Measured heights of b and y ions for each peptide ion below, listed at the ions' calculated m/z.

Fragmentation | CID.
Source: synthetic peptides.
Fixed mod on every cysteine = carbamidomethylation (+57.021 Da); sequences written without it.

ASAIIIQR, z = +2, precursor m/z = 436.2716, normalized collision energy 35
159.076 [60] <b2>
175.119 [90] <y1>
230.114 [90] <b3>
303.178 [170] <y2>
321.719 [20] <y5^2+>
343.198 [460] <b4>
357.237 [180] <y6^2+>
400.753 [50] <y7^2+>
416.262 [639] <y3>
456.282 [330] <b5>
529.346 [999] <y4>
569.366 [120] <b6>
642.430 [270] <y5>
697.424 [90] <b7>
713.467 [230] <y6>

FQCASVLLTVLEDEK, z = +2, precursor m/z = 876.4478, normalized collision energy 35
276.134 [150] <b2>
391.182 [110] <y3>
417.216 [10] <y7^2+>
436.165 [110] <b3>
507.202 [80] <b4>
520.225 [240] <y4>
530.300 [20] <y9^2+>
594.234 [60] <b5>
623.350 [10] <y11^2+>
633.309 [500] <y5>
658.869 [30] <y12^2+>
693.302 [170] <b6>
732.377 [350] <y6>
802.914 [80] <y14^2+>
806.387 [160] <b7>
833.425 [849] <y7>
919.471 [200] <b8>
946.509 [569] <y8>
1020.518 [100] <b9>
1059.593 [999] <y9>
1119.587 [90] <b10>
1158.662 [290] <y10>
1232.671 [80] <b11>
1245.694 [360] <y11>
1316.731 [250] <y12>
1361.713 [50] <b12>
1476.740 [559] <b13>
1605.783 [30] <b14>

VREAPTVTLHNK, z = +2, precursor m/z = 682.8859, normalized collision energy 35
256.177 [40] <b2>
261.156 [160] <y2>
385.219 [60] <b3>
398.215 [200] <y3>
427.740 [60] <b8^2+>
456.257 [90] <b4>
484.282 [30] <b9^2+>
511.299 [90] <y4>
553.309 [460] <b5>
609.833 [500] <b11^2+>
612.346 [180] <y5>
633.352 [30] <y11^2+>
654.357 [70] <b6>
711.415 [30] <y6>
753.425 [260] <b7>
812.462 [20] <y7>
854.473 [250] <b8>
909.515 [140] <y8>
967.557 [999] <b9>
980.552 [70] <y9>
1104.616 [460] <b10>
1109.595 [70] <y10>
1218.659 [20] <b11>

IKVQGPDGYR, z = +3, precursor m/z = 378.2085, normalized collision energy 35
175.119 [20] <y1>
242.186 [160] <b2>
255.619 [40] <y4^2+>
304.145 [340] <y5^2+>
312.197 [20] <b6^2+>
332.656 [410] <y6^2+>
338.182 [40] <y2>
341.255 [30] <b3>
369.711 [190] <b7^2+>
395.204 [200] <y3>
396.685 [90] <y7^2+>
446.220 [679] <y8^2+>
469.313 [100] <b4>
479.753 [10] <b9^2+>
510.231 [999] <y4>
526.335 [70] <b5>
607.283 [50] <y5>
664.305 [150] <y6>

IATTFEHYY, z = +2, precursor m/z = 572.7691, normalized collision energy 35
182.081 [240] <y1>
185.128 [180] <b2>
286.176 [80] <b3>
345.145 [90] <y2>
379.661 [30] <y5^2+>
387.224 [60] <b4>
430.185 [20] <y6^2+>
480.709 [280] <y7^2+>
482.203 [460] <y3>
516.227 [100] <y8^2+>
534.292 [100] <b5>
611.246 [290] <y4>
663.335 [40] <b6>
758.314 [290] <y5>
800.394 [90] <b7>
859.362 [220] <y6>
960.410 [999] <y7>
963.457 [210] <b8>
1031.447 [110] <y8>

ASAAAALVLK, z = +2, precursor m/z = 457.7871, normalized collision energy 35
147.113 [80] <y1>
159.076 [140] <b2>
230.114 [150] <b3>
260.197 [120] <y2>
301.151 [330] <b4>
307.715 [30] <y6^2+>
343.234 [30] <y7^2+>
359.265 [110] <y3>
372.188 [210] <b5>
378.753 [230] <y8^2+>
422.269 [120] <y9^2+>
443.225 [130] <b6>
472.349 [140] <y4>
543.386 [460] <y5>
556.309 [90] <b7>
614.424 [999] <y6>
655.377 [90] <b8>
685.461 [789] <y7>
756.498 [589] <y8>
768.461 [130] <b9>
843.530 [40] <y9>

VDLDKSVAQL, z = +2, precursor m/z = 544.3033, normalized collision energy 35
215.103 [140] <b2>
260.160 [100] <y2>
328.187 [70] <b3>
329.674 [10] <b6^2+>
331.198 [120] <y3>
414.727 [30] <b8^2+>
430.266 [40] <y4>
437.256 [110] <y8^2+>
443.214 [130] <b4>
478.756 [999] <b9^2+>
494.769 [20] <y9^2+>
517.298 [80] <y5>
571.309 [80] <b5>
645.393 [70] <y6>
658.341 [40] <b6>
757.409 [250] <b7>
760.420 [170] <y7>
828.446 [320] <b8>
873.504 [310] <y8>
956.505 [180] <b9>
988.531 [40] <y9>